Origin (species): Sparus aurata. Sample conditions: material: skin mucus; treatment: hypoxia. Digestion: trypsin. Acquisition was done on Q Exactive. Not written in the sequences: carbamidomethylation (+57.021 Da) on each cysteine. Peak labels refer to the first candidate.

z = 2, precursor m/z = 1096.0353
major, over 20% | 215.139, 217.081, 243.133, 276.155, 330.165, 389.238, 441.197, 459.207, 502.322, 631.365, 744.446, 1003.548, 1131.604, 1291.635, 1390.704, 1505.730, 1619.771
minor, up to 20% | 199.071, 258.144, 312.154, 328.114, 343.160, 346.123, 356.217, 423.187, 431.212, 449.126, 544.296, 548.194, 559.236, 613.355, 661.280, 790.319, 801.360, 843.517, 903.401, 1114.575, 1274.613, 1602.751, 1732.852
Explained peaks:
- internal ES-H2O, 199.071
- a2, 215.139
- internal ES, 217.081
- b2, 243.133
- y2-H2O, 258.144
- y2, 276.155
- b3-H2O, 312.154
- internal ESE-H2O, 328.114
- b3, 330.165
- internal LND, 343.160
- internal ESE, 346.123
- internal LEL, 356.217
- y3, 389.238
- a4, 431.212
- b4-H2O, 441.197
- internal CQC, 449.126
- b4, 459.207
- y4, 502.322
- internal VCQC, 548.194
- y5-H2O, 613.355
- y5, 631.365
- y6, 744.446
- b7, 801.360
- y7, 843.517
- y8, 1003.548
- y9-NH3, 1114.575
- y9, 1131.604
- y10-NH3, 1274.613
- y10, 1291.635
- y11, 1390.704
- y12, 1505.730
- y13-NH3, 1602.751
- y13, 1619.771
- y14, 1732.852
Top candidate: IESELNDVCQCVLELLEK - confident, 99%
PTMs: only the fixed ones
Molecular formula: C92H155N23O34S2
Theoretical neutral mass: 2190.0548 Da
Bond coverage: 15 of 17
Source protein: 14-3-3 domain-containing protein (ywhaz, A0A671TNW1)